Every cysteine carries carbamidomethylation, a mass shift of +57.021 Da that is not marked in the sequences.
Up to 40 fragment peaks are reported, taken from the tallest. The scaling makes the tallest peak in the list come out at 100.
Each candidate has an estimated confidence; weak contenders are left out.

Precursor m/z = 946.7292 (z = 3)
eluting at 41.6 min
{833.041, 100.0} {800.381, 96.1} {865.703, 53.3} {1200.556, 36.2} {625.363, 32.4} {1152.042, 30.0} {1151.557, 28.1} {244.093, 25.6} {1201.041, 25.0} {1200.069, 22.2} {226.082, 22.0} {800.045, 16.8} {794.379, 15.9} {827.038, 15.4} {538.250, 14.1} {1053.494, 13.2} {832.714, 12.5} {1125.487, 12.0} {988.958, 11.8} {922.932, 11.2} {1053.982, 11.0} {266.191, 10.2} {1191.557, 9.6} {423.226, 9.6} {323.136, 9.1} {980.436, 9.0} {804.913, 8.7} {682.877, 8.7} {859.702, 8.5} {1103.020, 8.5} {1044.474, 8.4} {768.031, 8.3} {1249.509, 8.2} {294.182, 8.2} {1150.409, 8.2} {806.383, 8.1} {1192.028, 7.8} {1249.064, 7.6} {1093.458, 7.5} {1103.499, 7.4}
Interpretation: ENPPVEDS[+79.9663]S[+79.9663]DEDDK[+4.0251]R[+6.0201]NQGNLYDK[+4.0251]
Assignment confidence: 90%
Other contenders: n/a
Modified residues: phosphorylation on S8, phosphorylation on S9, a SILAC label on K14, a heavy SILAC label on R15 and a SILAC label on K23
Theoretical neutral mass: 2837.1613 Da
Intensity explained: 24%
Backbone bonds with an ion: 5 of 22
Protein match: Dolichyl-diphosphooligosaccharide--protein glycosyltransferase subunit STT3B (STT3B, Q8TCJ2)
Residues: 491-513
Organism: Homo sapiens
Fragment annotation: 865.703 y21 3+; 625.363 y10 2+; 244.093 b2; 226.082 b2-H2O; 323.136 b3-H2O; 980.436 y16-H3PO4 2+; 804.913 y13 2+; 682.877 y11 2+; 1249.509 y20 2+; 1249.064 y21-H3PO4 2+

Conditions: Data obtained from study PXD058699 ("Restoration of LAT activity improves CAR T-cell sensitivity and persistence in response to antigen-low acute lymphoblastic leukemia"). Organism(s): Homo sapiens. The proteins underwent trypsin digestion. MS/MS on Q Exactive HF-X, fragmentation by HCD.